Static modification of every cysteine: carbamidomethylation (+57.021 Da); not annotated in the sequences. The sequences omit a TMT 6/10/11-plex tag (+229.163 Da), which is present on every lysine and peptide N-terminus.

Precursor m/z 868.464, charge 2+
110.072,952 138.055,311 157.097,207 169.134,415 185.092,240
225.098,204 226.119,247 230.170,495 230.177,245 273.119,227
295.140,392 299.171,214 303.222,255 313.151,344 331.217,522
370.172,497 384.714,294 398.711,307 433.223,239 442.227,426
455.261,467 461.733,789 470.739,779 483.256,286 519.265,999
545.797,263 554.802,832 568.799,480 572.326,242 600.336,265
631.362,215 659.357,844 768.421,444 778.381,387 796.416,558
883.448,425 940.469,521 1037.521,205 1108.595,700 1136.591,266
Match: TPSGSHSGPVPSQGLV
Posterior probability: 99%
Other possibilities: -
Chemical formula: C72[13C]4H123N20[15N]O25; Calculated mass: 1734.9104 Da; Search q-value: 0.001; Protein: Probable ATP-dependent RNA helicase DDX49 (DDX49, Q9Y6V7); Location: 468-483; Precursor neutral mass: 1734.913 Da; Stretches of unproven order: P2-G4, P11-V16
Peak labels: 110.07: immonium H, 157.10: PS-28 internal, 185.09: PS internal, 225.10: SH internal, 230.17: cleaved tag, 273.12: SQG internal, 295.14: PSQ-18 internal, 299.17: QGL internal, 303.22: a1, 313.15: PSQ internal, 331.22: b1, 370.17: PSQG internal, 461.73: b8-18^2, 470.74: b8^2, 483.26: PSQGL internal, 519.27: b9^2, 568.80: b10^2, 572.33: b4, 600.34: y6, 631.36: a5, 659.36: b5, 768.42: a6, 796.42: b6, 883.45: b7, 940.47: b8, 1037.52: b9, 1108.60: a10, 1136.59: b10

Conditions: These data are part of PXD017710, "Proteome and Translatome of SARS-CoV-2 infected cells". The specimen is from Homo sapiens. Cleaved with trypsin. Instrument: Q Exactive HF, HCD.